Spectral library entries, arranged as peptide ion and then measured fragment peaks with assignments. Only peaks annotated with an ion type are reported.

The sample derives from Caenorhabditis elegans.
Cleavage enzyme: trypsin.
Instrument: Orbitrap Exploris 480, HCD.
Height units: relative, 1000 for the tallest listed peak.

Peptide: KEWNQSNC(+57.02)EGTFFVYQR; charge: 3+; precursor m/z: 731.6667
120.080|513 "F immonium"
133.043|162 "C(cam) immonium"
136.075|158 "Y immonium"
159.091|145 "W immonium"
175.119|212 "y1+"
240.134|131 "b2-H2O+"
290.079|112 "int(C(+57.02)E)"
444.220|115 "b3+"
466.240|586 "y3+"
541.235|86 "b4-NH3+"
565.306|638 "y4+"
686.325|157 "b5+"
712.373|1000 "y5+"
725.996|102 "precursor-NH3+++"
859.443|486 "y6+"
870.372|99 "b7-NH3+"
887.401|191 "b7+"
960.484|154 "y7+"
1017.511|543 "y8+"
1047.427|91 "b8+"
1146.558|130 "y9+"
1334.542|84 "b11+"
Conf.: 99%

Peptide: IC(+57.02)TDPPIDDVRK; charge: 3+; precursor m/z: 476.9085
129.101|248 "y1-H2O+"
130.085|125 "y1-NH3+"
133.042|110 "C(cam) immonium"
147.112|109 "y1+"
217.081|45 "int(TD)"
246.127|39 "a2+"
262.085|47 "int(C(+57.02)T)"
274.120|120 "b2+"
359.101|63 "int(C(+57.02)TD-H2O)"
377.109|107 "int(C(+57.02)TD)"
402.279|204 "y3+"
421.739|149 "y7++"
470.263|1000 "y8++"
490.192|130 "b4+"
517.308|67 "y4+"
578.297|38 "y10++"
587.245|145 "b5+"
632.332|309 "y5+"
658.322|74 "y11++"
745.412|126 "y6+"
842.471|197 "y7+"
939.520|217 "y8+"
Conf.: 99%

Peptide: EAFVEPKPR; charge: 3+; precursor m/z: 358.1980
120.080|1000 "F immonium"
173.092|115 "a2+"
175.118|204 "y1+"
183.076|160 "b2-H2O+"
191.117|70 "int(AF-CO)"
201.123|193 "int(VE-CO)"
219.111|71 "int(AF)"
219.148|331 "int(FV-CO)"
226.152|60 "int(PK)"
229.117|158 "int(VE)"
247.144|188 "int(FV)"
249.162|518 "y4++"
272.171|193 "y2+"
291.503|106 "y7+++"
304.677|813 "y5-H2O++"
363.218|237 "y6++"
436.749|242 "y7++"
497.317|737 "y4+"
626.360|279 "y5+"
725.434|74 "y6+"
Conf.: 99%